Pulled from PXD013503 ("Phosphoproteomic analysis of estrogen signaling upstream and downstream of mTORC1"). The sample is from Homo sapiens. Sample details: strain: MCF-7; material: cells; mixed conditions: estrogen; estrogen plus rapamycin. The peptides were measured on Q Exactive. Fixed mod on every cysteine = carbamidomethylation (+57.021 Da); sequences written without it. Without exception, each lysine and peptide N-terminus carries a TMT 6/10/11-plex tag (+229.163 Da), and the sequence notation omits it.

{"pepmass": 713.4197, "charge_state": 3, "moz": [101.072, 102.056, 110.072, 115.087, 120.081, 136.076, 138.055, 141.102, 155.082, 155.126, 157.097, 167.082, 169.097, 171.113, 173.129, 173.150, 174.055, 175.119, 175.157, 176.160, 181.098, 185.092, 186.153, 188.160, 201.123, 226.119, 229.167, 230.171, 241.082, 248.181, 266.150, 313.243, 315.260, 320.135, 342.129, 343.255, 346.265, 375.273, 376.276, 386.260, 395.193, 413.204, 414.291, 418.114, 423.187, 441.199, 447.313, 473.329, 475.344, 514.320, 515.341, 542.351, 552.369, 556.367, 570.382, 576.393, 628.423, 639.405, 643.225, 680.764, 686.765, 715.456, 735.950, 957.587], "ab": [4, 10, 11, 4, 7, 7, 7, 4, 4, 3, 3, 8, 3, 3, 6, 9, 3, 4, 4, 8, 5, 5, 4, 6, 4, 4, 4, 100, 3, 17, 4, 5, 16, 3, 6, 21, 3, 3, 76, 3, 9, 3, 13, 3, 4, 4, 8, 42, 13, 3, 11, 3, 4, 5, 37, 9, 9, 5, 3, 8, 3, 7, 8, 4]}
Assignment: IATISLESKS[Phospho]PPK, 95%
PTMs: phosphorylation on S10 | Error: +0.2 ppm | Matched intensity: 62% | Measured neutral mass: 2137.237 Da
Matched peaks:
y1 376.276
y2 473.329
y3 570.382
b1 343.255
b2 414.291
b3 515.341
b4 628.423
b5 715.456
b7 957.587
y3-18 552.369
y4-98 639.405
y6-98^2 542.351
b10-98^2 735.950
a1 315.260
parent-98^3 680.764
int IS-28 173.129
int IS 201.123
imm(E) 102.056
whole tag 230.171